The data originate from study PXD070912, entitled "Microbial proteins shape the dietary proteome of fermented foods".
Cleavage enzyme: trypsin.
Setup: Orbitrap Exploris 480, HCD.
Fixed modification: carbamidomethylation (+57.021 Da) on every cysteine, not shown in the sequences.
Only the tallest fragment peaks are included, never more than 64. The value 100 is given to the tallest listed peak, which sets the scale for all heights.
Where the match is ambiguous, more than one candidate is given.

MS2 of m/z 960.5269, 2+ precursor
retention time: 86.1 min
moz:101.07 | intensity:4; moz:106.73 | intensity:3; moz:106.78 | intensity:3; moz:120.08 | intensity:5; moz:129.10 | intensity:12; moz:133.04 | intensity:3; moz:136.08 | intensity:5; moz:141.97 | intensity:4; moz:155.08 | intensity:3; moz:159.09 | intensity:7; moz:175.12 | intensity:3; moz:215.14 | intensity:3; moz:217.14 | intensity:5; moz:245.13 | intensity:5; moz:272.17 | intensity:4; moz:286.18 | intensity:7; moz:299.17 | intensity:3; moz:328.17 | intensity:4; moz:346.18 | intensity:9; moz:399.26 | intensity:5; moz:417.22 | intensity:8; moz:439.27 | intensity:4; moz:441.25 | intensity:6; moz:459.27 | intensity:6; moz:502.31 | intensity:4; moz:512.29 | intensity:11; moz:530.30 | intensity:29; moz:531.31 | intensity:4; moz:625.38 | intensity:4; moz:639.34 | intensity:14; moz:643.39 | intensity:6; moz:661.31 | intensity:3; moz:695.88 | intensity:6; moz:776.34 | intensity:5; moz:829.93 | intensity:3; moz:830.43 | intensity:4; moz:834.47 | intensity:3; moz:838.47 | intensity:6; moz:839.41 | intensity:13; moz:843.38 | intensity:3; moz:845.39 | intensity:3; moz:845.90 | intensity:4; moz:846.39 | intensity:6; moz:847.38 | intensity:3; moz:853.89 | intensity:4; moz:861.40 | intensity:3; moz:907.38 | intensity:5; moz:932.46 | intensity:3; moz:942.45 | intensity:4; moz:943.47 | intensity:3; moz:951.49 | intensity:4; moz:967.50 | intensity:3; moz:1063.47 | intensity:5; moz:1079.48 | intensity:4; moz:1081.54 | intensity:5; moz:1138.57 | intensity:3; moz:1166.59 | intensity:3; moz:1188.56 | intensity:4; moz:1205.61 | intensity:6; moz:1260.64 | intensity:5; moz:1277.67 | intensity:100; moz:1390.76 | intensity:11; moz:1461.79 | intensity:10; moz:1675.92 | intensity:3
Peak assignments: 839.41 -> y7; 967.50 -> y8 +K; 1081.54 -> y9 +N; 1277.67 -> y11 +PV; 639.34 -> y11^2+; 1390.76 -> y12 +I; 695.88 -> y12^2+; 1461.79 -> y13 +A; 1675.92 -> y15 +TL; 838.47 -> y15^2+; 245.13 -> b2 +MI; 346.18 -> b3 +T; 459.27 -> b4 +L; 530.30 -> b5 +A; 643.39 -> b6 +I; 834.47 -> b15^2+; 1260.64 -> y11-NH3; 328.17 -> b3-H2O; 441.25 -> b4-H2O; 512.29 -> b5-H2O; 625.38 -> b6-H2O; 217.14 -> a2; 502.31 -> a5; 155.08 -> int PG; 215.14 -> int IT; 286.18 -> int TLA; 399.26 -> int ITLA; 439.27 -> int PVNK; 120.08 -> F immonium
Best match: MITLAIPVNKPGRFESF (prob. 0.99)
PTMs: none | Calculated mass: 1919.0339 Da | Share of listed intensity explained: 67% | Cleavages seen: 9 of 16 | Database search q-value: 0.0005 | Neutral mass: 1919.039 Da | Specificity: one end was not made by the enzyme